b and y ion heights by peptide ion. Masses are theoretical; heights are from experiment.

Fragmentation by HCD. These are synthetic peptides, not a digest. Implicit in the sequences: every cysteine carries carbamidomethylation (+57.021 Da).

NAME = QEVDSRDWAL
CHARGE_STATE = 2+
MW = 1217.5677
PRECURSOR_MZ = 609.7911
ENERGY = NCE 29
#Ion m/z	RA	label
132.102	0.49	y_1
203.139	0.28	y_2
258.108	0.30	b_2
357.177	0.07	b_3
481.241	0.06	y_8++
544.244	0.20	b_9++
747.378	0.63	y_6
830.364	0.21	b_7
862.405	0.84	y_7
961.474	1.00	y_8
1016.443	0.09	b_8
1087.480	0.08	b_9
1090.516	0.23	y_9

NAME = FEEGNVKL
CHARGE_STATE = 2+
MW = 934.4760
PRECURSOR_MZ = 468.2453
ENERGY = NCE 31
#Ion m/z	RA	label
132.102	0.12	y_1
260.197	0.71	y_2
277.118	0.62	b_2
359.265	0.13	y_3
406.161	0.07	b_3
530.330	0.30	y_5
659.372	1.00	y_6
676.294	0.10	b_6
788.415	0.61	y_7

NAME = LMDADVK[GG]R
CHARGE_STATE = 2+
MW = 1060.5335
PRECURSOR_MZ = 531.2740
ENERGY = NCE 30
#Ion m/z	RA	label
175.119	0.05	y_1
245.132	0.12	b_2
360.159	0.10	b_3
409.212	0.02	y_6++
417.257	0.05	y_2
474.732	0.07	y_7++
516.325	0.11	y_3
546.223	0.01	b_5
631.352	0.15	y_4
702.389	0.23	y_5
817.416	1.00	y_6
948.457	0.19	y_7

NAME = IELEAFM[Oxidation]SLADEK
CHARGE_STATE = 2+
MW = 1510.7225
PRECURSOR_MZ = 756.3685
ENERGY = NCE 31
#Ion m/z	RA	label
147.113	0.16	y_1
243.134	1.00	b_2
276.155	0.13	y_2
356.218	0.16	b_3
391.182	0.11	y_3
462.219	0.17	y_4
485.261	0.06	b_4
514.242	0.04	y_9++
556.298	0.05	b_5
575.304	0.07	y_5
635.305	0.07	y_11++
662.336	0.19	y_6
809.371	0.19	y_7
956.439	0.26	y_8
1027.476	0.40	y_9
1156.519	0.32	y_10
1269.603	0.25	y_11
1398.646	0.04	y_12

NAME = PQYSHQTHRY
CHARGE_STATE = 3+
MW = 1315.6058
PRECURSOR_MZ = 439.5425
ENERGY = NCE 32
#Ion m/z	RA	label
226.119	0.36	b_2
238.124	0.05	y_3++
307.140	0.09	b_5++
338.182	0.21	y_2
371.169	0.13	b_6++
389.182	0.06	b_3
421.207	0.45	y_6++
464.723	0.52	y_7++
475.241	0.43	y_3
476.214	0.11	b_4
546.255	0.42	y_8++
576.289	1.00	y_4
610.284	0.16	y_9++
613.273	0.12	b_5
704.347	0.87	y_5
841.406	0.22	y_6
928.438	0.38	y_7

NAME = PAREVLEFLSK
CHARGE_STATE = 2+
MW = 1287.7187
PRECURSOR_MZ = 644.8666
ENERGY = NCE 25
#Ion m/z	RA	label
147.113	0.39	y_1
234.145	1.00	y_2
325.198	0.07	b_3
347.229	0.23	y_3
398.222	0.12	b_7++
471.756	0.45	b_8++
494.297	0.51	y_4
528.298	0.19	b_9++
553.309	0.09	b_5
560.822	0.03	y_9++
571.814	0.20	b_10++
596.340	0.04	y_10++
623.340	0.16	y_5
666.393	0.11	b_6
736.424	0.06	y_6
795.436	0.74	b_7
835.492	0.02	y_7
942.504	0.55	b_8
964.535	0.06	y_8
1055.588	1.00	b_9
1142.620	0.35	b_10

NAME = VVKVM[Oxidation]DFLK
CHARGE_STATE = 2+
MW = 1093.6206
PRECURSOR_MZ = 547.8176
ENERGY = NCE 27
#Ion m/z	RA	label
147.113	0.13	y_1
199.144	0.21	b_2
260.197	0.04	y_2
327.239	0.03	b_3
407.265	0.13	y_3
418.223	0.01	b_7++
426.307	0.06	b_4
448.749	1.00	y_7++
498.283	0.37	y_8++
522.292	0.03	y_4
573.343	0.01	b_5
669.328	0.12	y_5
688.370	0.09	b_6
768.396	0.33	y_6
835.438	0.03	b_7
896.491	0.55	y_7
948.522	0.05	b_8
995.559	0.03	y_8